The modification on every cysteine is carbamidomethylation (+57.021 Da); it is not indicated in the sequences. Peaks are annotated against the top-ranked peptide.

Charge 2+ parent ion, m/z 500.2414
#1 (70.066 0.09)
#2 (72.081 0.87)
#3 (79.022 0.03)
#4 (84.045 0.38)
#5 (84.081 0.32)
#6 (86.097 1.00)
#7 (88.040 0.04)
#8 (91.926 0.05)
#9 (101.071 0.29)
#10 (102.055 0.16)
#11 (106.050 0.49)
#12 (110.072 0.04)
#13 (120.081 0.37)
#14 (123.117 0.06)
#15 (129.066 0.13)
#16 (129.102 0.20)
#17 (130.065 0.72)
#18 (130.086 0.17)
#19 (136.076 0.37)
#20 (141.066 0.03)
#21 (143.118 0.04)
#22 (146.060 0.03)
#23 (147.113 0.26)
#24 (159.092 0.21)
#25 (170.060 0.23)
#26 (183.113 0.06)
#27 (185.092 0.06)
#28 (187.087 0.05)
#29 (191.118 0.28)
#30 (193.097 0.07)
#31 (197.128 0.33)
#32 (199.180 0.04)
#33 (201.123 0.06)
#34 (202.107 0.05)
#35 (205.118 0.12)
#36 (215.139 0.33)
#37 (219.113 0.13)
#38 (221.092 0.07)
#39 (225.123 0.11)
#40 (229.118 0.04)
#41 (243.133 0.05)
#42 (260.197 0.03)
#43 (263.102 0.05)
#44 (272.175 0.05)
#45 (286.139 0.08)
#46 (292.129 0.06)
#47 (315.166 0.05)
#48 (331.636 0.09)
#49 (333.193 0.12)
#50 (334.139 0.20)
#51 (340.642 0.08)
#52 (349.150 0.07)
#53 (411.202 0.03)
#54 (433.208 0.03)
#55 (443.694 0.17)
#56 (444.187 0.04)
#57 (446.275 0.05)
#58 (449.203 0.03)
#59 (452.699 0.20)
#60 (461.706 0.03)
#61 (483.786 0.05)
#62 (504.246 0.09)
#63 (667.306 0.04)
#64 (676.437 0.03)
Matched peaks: 86.097 is Imm-L/I, 72.081 is Imm-V, 106.050 is y(1), 84.045 is Imm-Q-NH3, 136.076 is Imm-Y, 120.081 is Imm-F, 101.071 is Imm-Q, 191.118 is a(2), 334.139 is b(3), 219.113 is b(2), 205.118 is y(2), 504.246 is b(5), 286.139 is DLG internal, 349.150 is GYQ internal, 193.097 is GY-CO internal, 221.092 is GY internal, 292.129 is YQ internal, 201.123 is DL-CO internal, 263.102 is FD internal, 315.166 is y(3)-H2O, 88.040 is y(1)-H2O, 229.118 is DL internal, 667.306 is b(6), 449.203 is DLGY internal, 433.208 is FDLG internal
Ranked matches:
#1 AFDLGYQVS [0.98]
Mods: none
Formula: C46H66N10O15
Explained intensity: 52%
Bonds covered: 6 of 8
Species: Coprothermobacter proteolyticus
Precursor neutral mass: 998.468 Da
Order taken from the database: A1-F2, L4-G5

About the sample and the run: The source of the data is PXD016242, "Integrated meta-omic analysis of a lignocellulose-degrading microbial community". The protein sample was treated with trypsin for digestion. The mass spectrometer used was Q Exactive, with HCD as the fragmentation method.